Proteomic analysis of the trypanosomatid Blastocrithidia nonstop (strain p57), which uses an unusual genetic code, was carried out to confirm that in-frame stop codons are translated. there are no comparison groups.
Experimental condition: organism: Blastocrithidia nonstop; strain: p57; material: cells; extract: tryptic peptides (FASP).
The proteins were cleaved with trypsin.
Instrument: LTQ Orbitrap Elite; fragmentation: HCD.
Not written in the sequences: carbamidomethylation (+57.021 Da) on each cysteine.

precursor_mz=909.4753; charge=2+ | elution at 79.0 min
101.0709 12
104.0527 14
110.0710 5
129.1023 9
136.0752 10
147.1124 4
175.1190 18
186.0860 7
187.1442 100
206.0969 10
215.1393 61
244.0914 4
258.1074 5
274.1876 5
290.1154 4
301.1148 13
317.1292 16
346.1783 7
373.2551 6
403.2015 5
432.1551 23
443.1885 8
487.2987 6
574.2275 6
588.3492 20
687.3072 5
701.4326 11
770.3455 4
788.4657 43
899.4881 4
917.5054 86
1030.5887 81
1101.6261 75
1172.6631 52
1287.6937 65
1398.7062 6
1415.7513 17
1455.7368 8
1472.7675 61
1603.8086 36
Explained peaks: 187.1442 a2, 917.5054 y8, 1030.5887 y9, 1101.6261 y10, 1287.6937 y12, 1472.7675 y14, 215.1393 b2, 1172.6631 y11, 788.4657 y7, 1603.8086 y15, 432.1551 internal MGQD, 588.3492 y5, 175.1190 y1, 1415.7513 y13, 317.1292 internal MGQ, 104.0527 M immonium, 301.1148 internal GQD, 101.0709 Q immonium, 701.4326 y6, 1455.7368 y14-NH3, 186.0860 internal GQ, 346.1783 b3, 487.2987 y4, 373.2551 y3, 274.1876 y2, 258.1074 internal DAA, 403.2015 b4, 770.3455 b8-H2O, 899.4881 y8-H2O, 244.0914 internal QD
Sequences that fit: {"TIMGQDAAIESITNVVR": "99%"}
Theoretical neutral mass: 1816.9353 Da | Share of listed intensity explained: 93% | Bond coverage: 15 of 16 | Measured neutral mass: 1816.936 Da | Residues the ladder does not order: T1-I2